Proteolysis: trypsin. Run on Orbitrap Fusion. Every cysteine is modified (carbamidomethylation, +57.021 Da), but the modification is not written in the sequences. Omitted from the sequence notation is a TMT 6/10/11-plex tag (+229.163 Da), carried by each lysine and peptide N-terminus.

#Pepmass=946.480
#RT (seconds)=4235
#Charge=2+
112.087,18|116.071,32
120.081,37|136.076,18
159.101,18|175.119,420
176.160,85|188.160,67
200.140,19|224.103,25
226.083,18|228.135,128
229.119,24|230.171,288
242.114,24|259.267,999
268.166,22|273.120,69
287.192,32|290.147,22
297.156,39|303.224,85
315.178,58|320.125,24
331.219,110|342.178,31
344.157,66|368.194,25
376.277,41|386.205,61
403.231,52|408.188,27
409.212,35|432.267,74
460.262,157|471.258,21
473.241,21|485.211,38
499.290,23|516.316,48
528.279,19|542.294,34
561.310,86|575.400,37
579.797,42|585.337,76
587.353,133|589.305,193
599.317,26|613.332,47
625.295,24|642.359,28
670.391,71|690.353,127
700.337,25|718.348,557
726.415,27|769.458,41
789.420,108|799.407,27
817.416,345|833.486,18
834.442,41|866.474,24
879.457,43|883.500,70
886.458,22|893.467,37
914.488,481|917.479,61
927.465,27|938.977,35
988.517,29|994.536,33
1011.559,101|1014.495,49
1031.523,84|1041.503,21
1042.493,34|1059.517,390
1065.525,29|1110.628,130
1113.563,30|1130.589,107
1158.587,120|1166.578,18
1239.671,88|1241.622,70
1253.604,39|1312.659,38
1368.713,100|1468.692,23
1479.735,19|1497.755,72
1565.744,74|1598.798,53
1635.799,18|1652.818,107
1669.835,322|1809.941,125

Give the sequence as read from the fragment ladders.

The precursor at m/z 946.480, charge 2+, has a neutral mass of 1890.945 Da.

Starting from water plus a proton (19.018), the y series reads from the C-terminus:
y1 175.119: +156.101 = R
y2 290.147: +115.028 = D
y3 403.231: +113.084 = L/I
y4 516.316: +113.085 = L/I
y5 587.353: +71.037 = A
Beyond the last y ion, up to the whole peptide (MH+): 1304.60 = a stretch that the mass alone does not identify

b-ion series, N-terminus onward, starting at 1.007 (a proton):
b1 331.219: +330.212 = T with the terminal +229.16
b2 460.262: +129.043 = E
b3 589.305: +129.043 = E
b4 718.348: +129.043 = E
b5 817.416: +99.068 = V
b7 1059.517: +242.101 = a gap that may be N + Q (this step gives no order)
b8 1158.587: +99.070 = V

Given the precursor mass, the b ion at 1158.587 and the y ion at 587.353 break bonds that are 147.02 apart: M(+15.99)

These singly charged ions give only part of the sequence: TEEEV[gap 242.101]VM(ox)ALLDR. Read L as L or I.

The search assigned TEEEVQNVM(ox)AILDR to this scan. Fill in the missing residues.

Gap 242.101 -> QN (242.102)
The peptide's calculated mass is 1890.956 Da.

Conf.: high, 99%
Interpreted peaks: 175.119: y1, 290.147: y2, 403.231: y3, 516.316: y4, 587.353: y5, 331.219: b1, 460.262: b2, 589.305: b3, 718.348: b4, 817.416: b5, 1059.517: b7, 1158.587: b8, 273.120: y2-NH3, 386.205: y3-NH3, 499.290: y4-NH3, 670.391: y6-CH4SO, 769.458: y7-CH4SO, 883.500: y8-CH4SO, 1011.559: y9-CH4SO, 1110.628: y10-CH4SO, 1239.671: y11-CH4SO, 1368.713: y12-CH4SO, 1497.755: y13-CH4SO, 700.337: b4-H2O, 799.407: b5-H2O, 927.465: b6-H2O, 1041.503: b7-H2O, 1042.493: b7-NH3, 1241.622: b9-CH4SO, 1312.659: b10-CH4SO, 303.224: a1, 432.267: a2, 561.310: a3, 690.353: a4, 789.420: a5, 1031.523: a7, 1130.589: a8, 914.488: p-CH4SO(2+), 342.178: VQN internal, 112.087: imm R-NH3, 230.171: intact tag